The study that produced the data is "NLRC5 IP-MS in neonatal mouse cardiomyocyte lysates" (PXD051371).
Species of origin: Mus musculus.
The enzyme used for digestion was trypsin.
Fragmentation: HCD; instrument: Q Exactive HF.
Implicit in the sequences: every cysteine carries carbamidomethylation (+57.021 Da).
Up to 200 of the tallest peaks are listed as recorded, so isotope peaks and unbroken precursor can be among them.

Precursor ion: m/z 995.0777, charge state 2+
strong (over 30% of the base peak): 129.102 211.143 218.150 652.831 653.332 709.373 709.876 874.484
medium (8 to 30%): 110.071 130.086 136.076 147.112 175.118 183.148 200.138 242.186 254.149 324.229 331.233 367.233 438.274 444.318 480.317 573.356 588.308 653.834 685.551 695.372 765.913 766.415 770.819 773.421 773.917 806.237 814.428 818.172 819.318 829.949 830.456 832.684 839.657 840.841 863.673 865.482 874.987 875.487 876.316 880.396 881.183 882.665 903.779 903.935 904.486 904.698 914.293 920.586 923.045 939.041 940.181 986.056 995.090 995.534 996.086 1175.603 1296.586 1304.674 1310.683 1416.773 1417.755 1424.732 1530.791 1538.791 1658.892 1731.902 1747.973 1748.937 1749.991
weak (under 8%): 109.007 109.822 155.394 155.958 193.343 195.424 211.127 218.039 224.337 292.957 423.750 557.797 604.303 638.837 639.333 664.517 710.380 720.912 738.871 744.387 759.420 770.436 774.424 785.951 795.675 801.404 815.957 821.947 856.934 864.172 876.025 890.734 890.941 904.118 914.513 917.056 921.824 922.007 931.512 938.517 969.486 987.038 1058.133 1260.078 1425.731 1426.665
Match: VK[Methyl]PLLNSIRHEDELLAK
Reliability: 85%
Competing matches: something else (prob. 15%)
Modified residues: methylation on K2
Elemental formula: C89H153N25O26
Monoisotopic mass: 1988.1419 Da
Precursor error: -0.5 ppm
Explained intensity: 35%
Protein match: Myosin-9 (Myh9, Q8VDD5)
Organism: Mus musculus
Neutral mass: 1988.141 Da
Order taken from the database: V1-K2, P3-L5, S7-D12
Fragment annotation: imm H = 110.071, y1-H2O = 129.102, y1-NH3 = 130.086, y1 = 147.112, y2-H2O = 200.138, y2 = 218.150, b2 = 242.186, internal PLL = 324.229, y3 = 331.233, y4 = 444.318, y5 = 573.356, b13²⁺ = 773.421, b13²⁺ M+1 = 773.917, b13²⁺ M+2 = 774.424, b14²⁺ = 829.949, b14²⁺ M+1 = 830.456, y15-H2O²⁺ = 865.482, y15²⁺ = 874.484, y15²⁺ M+1 = 874.987, y15²⁺ M+2 = 875.487, b16²⁺ = 922.007, precursor-H2O²⁺ = 986.056, y11 = 1310.683, b12 = 1416.773, y12 = 1424.732, y12 M+1 = 1425.731, b14 = 1658.892, y15 = 1747.973